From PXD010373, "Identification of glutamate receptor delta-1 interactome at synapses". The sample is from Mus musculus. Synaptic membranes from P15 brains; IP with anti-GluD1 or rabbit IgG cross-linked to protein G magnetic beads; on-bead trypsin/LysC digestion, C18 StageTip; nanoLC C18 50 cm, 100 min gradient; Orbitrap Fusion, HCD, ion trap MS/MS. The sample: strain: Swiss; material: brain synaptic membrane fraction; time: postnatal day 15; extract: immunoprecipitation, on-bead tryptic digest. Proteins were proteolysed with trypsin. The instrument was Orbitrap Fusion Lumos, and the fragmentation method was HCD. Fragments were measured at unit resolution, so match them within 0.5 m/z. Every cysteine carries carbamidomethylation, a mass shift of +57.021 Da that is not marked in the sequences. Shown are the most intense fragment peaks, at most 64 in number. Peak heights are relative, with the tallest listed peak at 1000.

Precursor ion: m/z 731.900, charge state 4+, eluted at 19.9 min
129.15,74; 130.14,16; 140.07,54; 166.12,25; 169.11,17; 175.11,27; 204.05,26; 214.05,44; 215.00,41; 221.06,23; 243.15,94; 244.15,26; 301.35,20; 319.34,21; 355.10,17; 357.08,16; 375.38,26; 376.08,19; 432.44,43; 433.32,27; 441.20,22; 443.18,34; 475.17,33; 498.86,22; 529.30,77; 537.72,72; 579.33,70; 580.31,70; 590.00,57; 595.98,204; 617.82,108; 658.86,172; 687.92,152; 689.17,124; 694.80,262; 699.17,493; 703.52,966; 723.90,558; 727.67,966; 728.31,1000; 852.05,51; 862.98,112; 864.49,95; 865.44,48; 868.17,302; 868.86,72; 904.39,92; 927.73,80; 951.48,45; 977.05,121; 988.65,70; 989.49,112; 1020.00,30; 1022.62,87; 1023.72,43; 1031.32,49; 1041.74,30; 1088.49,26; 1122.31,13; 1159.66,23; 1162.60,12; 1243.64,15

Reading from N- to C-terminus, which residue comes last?
Arginine, written R.

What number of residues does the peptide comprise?
Number of residues: 28.

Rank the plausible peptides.
RGHSAQIAKPIRPGQHPAASPTHPGTVR, probability 0.99

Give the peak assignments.
y1+ = 175.11 | y3+ = 375.38 | y4+ = 432.44 | y5+ = 529.30 | y8+ = 864.49 | y9+ = 951.48 | y10+ = 1022.62 | y12++ = 595.98 | y14++ = 728.31 | y19++ = 988.65 | b2+ = 214.05 | b6++ = 319.34 | b11+ = 1159.66 | b16++ = 868.17 | b20++ = 1031.32 | b20+++ = 687.92 | a1+ = 129.15 | b19+++ or b12++ = 658.86 | p-H2O++++ = 727.67 | y8+ isotope = 865.44 | y10+ isotope = 1023.72

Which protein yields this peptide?
Kinesin-1 heavy chain (Kif5b, Q61768), residues 914 to 941.